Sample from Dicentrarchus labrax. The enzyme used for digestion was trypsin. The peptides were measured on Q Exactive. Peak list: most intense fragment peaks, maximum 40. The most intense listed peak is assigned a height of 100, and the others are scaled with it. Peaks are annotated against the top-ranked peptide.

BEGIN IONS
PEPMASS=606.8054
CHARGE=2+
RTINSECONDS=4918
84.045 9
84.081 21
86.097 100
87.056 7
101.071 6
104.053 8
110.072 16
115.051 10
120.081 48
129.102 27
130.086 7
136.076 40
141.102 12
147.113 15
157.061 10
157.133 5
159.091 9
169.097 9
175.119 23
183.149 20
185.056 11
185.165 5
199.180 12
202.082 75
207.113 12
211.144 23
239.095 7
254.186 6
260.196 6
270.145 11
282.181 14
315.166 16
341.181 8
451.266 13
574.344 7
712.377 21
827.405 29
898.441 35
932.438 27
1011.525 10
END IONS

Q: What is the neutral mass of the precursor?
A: Result 1211.596 Da; calc: (m/z − 1.00728) × 2.

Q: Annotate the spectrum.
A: y1 +R = 175.119; y3 +YI = 451.266; y5 +NF = 712.377; y6 +D = 827.405; y7 +A = 898.441; y8 +L = 1011.525; b2 +SN = 202.082; b3 +L = 315.166; b2-17 = 185.056; Imm-L/I = 86.097; Imm-N = 87.056; Imm-F = 120.081; Imm-Y = 136.076

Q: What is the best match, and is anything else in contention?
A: SNLADNFYIR (prob. 99%)

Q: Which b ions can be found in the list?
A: b2 and b3.

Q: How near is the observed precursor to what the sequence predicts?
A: From the calculated m/z, 606.8040, an error of +2.3 ppm follows.

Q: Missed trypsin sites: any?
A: No missed cleavages.